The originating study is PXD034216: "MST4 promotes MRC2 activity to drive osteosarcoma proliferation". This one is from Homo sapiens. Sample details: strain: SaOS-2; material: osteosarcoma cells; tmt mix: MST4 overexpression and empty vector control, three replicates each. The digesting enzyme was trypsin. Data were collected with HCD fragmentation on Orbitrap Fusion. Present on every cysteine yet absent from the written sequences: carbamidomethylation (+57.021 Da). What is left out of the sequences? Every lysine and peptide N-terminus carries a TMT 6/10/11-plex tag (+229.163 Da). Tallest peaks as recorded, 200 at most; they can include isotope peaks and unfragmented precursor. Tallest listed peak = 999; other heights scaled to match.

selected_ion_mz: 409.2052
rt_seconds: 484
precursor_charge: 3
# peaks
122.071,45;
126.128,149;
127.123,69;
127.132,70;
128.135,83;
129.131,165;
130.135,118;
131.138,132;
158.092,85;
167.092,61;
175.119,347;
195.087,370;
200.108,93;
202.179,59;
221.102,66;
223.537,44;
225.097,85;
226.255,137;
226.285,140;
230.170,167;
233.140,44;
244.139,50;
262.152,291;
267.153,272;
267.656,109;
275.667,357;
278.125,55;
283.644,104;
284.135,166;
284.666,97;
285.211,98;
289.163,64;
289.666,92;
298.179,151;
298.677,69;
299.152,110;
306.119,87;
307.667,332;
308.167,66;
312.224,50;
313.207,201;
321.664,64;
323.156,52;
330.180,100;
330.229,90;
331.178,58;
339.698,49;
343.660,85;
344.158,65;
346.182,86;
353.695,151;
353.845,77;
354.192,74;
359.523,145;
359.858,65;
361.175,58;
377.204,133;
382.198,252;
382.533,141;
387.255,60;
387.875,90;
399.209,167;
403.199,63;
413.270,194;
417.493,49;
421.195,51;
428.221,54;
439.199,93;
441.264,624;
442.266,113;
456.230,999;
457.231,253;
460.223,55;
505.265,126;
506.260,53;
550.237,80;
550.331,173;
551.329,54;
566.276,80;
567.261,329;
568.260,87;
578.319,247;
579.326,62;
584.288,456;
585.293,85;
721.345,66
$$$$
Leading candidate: M[Oxidation]QHQGHSR
How sure: very strong
Chemical formula: C46[13C]4H81N18[15N]O15S; Calculated monoisotopic mass: 1224.5985 Da; Precursor error: -3.8 ppm; Share of listed intensity explained: 53%; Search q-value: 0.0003; Source protein: Vacuolar protein sorting-associated protein 35 (VPS35, Q96QK1)
Peak identities:
y1	175.12
y2	262.15
y3	399.21
y3(2+)	200.11
y4	456.23
y5	584.29
y6	721.35
y6(2+)	361.18
b1	377.20
b2	505.27
b3(2+)	321.66
y1-17	158.09
y2-18	244.14
y4-17	439.20
y5-18	566.28
y5-17	567.26
y5-18(2+)	283.64
y5-17(2+)	284.14
b2-64	441.26
b3-64	578.32
p-64(3+)	387.88
p-18(3+)	403.20
whole tag	230.17
tag reporter	126.13
tag reporter	127.12
tag reporter	127.13
tag reporter	128.14
tag reporter	129.13
tag reporter	130.14
tag reporter	131.14
b2-64 isotope	442.27
y4 isotope	457.23
y5-17 isotope	568.26
b3-64 isotope	579.33
y5 isotope	585.29